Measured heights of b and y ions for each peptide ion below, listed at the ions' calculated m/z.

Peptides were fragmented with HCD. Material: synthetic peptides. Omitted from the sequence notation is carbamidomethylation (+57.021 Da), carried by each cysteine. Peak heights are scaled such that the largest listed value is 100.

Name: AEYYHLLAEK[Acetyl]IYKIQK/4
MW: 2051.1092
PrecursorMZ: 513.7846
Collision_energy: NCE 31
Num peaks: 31
147.113 29 y1
201.087 64 b2
275.171 14 y2
332.640 1 b5++
340.211 10 y5++
364.150 3 b3
388.255 25 y3
396.753 7 y6++
481.805 24 y7++
509.308 91 y12+++
516.350 21 y4
546.327 13 y8++
563.663 35 y13+++
581.845 39 y9++
618.017 100 y14+++
638.387 51 y10++
661.031 27 y15+++
664.273 7 b5
679.414 80 y5
694.929 62 y11++
763.459 66 y12++
777.357 3 b6
792.498 47 y6
844.990 15 y13++
889.480 1 b14++
890.441 21 b7
961.478 1 b8
962.603 11 y7
1091.646 5 y8
1162.683 10 y9
1275.767 6 y10

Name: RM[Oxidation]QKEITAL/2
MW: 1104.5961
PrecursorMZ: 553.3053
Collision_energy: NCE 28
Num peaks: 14
132.102 6 y1
203.139 19 y2
304.144 4 b2
304.187 18 y3
345.174 14 b5++
401.716 28 b6++
432.202 10 b3
452.239 45 b7++
487.758 100 b8++
560.297 9 b4
689.340 24 b5
802.424 56 b6
903.472 12 b7
974.509 3 b8

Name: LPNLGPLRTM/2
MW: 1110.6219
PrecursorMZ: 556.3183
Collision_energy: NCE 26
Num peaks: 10
211.144 9 b2
325.187 14 b3
438.271 18 b4
495.293 9 b5
499.776 100 y9++
617.344 18 y5
674.365 55 y6
787.449 14 y7
901.492 23 y8
998.545 5 y9

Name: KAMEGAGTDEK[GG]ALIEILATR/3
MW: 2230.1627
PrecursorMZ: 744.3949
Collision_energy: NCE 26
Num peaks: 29
175.119 8 y1
200.139 9 b2
276.167 7 y2
331.180 6 b3
347.204 24 y3
460.222 11 b4
460.288 22 y4
573.372 25 y5
588.281 24 b6
616.782 28 b11++
621.382 13 y10++
652.301 32 b12++
702.414 100 y6
708.843 60 b13++
746.350 13 b8
765.385 38 b14++
815.499 93 y7
822.452 14 y14++
829.906 13 b15++
861.377 17 b9
886.448 27 b16++
928.583 64 y8
942.990 11 b17++
978.509 10 b18++
990.420 31 b10
999.620 62 y9
1016.523 13 y18++
1052.041 13 y19++
1232.558 8 b11

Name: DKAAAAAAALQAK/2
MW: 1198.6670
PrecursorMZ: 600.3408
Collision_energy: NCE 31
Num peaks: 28
147.113 17 y1
218.150 27 y2
244.129 80 b2
315.166 76 b3
335.680 1 b8++
346.208 27 y3
371.198 6 b9++
386.203 55 b4
427.740 3 b10++
457.241 45 b5
459.293 24 y4
491.769 1 b11++
527.288 2 b12++
528.278 27 b6
530.330 27 y5
542.827 37 y12++
599.315 17 b7
601.367 43 y6
670.352 10 b8
672.404 65 y7
741.389 13 b9
743.441 91 y8
814.478 92 y9
854.473 6 b10
885.515 96 y10
956.552 100 y11
982.532 5 b11
1053.569 4 b12

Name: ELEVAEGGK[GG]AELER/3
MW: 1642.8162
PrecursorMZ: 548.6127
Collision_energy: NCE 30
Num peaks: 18
175.119 48 y1
243.134 34 b2
304.162 13 y2
372.177 18 b3
417.246 38 y3
430.235 27 y6++
458.746 13 y7++
487.257 51 y8++
546.288 58 y4
551.778 27 y9++
587.297 100 y10++
617.325 92 y5
636.831 32 y11++
701.352 30 y12++
916.485 12 y7
973.506 64 y8
1102.549 19 y9
1173.586 16 y10

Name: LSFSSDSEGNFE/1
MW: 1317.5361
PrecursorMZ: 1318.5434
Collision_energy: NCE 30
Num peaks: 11
201.123 58 b2
295.129 100 y2
409.172 39 y3
435.224 50 b4
595.236 42 y5
637.283 84 b6
682.268 42 y6
797.295 40 y7
971.359 50 y9
1024.422 53 b10
1171.490 52 b11

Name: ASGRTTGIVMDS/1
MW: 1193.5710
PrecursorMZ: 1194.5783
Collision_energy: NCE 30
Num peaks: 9
372.199 10 b4
473.247 4 b5
574.294 2 b6
631.316 2 b7
744.400 3 b8
843.468 3 b9
974.509 4 b10
1036.509 4 y10
1089.536 100 b11

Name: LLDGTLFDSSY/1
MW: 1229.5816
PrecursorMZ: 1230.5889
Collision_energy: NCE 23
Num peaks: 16
342.202 2 b3
356.145 2 y3
399.224 1 b4
471.172 2 y4
500.271 38 b5
613.356 73 b6
618.241 29 y5
731.325 41 y6
760.424 69 b7
832.372 8 y7
875.451 100 b8
889.394 19 y8
962.483 58 b9
1004.421 31 y9
1049.515 51 b10
1117.505 4 y10

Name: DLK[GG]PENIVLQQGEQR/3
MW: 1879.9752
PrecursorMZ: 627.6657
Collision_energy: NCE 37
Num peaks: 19
175.119 41 y1
229.118 12 b2
303.178 19 y2
309.154 3 y5++
406.201 2 b6++
432.220 7 y3
462.743 3 b7++
471.256 63 b3
489.242 60 y4
617.300 50 y5
697.352 6 b5
745.359 61 y6
811.394 25 b6
858.443 100 y7
924.479 21 b7
957.511 32 y8
1023.547 7 b8
1070.595 3 y9
1184.638 4 y10

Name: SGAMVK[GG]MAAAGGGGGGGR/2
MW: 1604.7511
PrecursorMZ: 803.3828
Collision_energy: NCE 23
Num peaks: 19
216.098 14 b3
347.138 26 b4
446.207 32 b5
517.248 17 y7
574.269 97 y8
580.783 12 y13++
630.317 41 y14++
645.306 48 y9
688.345 63 b6
695.838 62 y15++
716.343 70 y10
787.381 82 y11
819.385 41 b7
890.422 46 b8
918.421 100 y12
961.459 19 b9
1032.496 48 b10
1160.559 84 y13
1259.627 16 y14

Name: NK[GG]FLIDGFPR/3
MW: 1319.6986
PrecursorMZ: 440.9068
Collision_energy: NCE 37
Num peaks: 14
136.589 1 y2++
175.119 19 y1
210.124 2 y3++
252.632 2 b3++
272.172 43 y2
357.188 26 b2
419.240 7 y3
476.262 100 y4
504.257 25 b3
591.289 89 y5
617.341 18 b4
704.373 16 y6
817.457 3 y7
964.525 1 y8

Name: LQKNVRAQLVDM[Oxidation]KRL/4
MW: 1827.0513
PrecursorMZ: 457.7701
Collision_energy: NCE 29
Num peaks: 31
242.150 33 b2
282.170 87 y4++
288.203 9 y2
313.523 1 b8+++
339.684 4 y5++
389.218 3 y6++
405.751 6 b7++
415.908 1 y10+++
416.298 12 y3
445.760 2 y7++
448.931 2 y11+++
469.780 34 b8++
484.288 1 b4
486.945 16 y12+++
509.789 1 y8++
526.322 34 b9++
529.643 100 y13+++
563.333 10 y4
566.326 37 b14+++
572.330 16 y14+++
575.856 4 b10++
623.358 4 y10++
633.370 35 b11++
672.893 4 y11++
678.360 30 y5
729.914 26 y12++
739.457 2 b6
777.429 6 y6
810.494 6 b7
890.513 2 y7
938.553 2 b8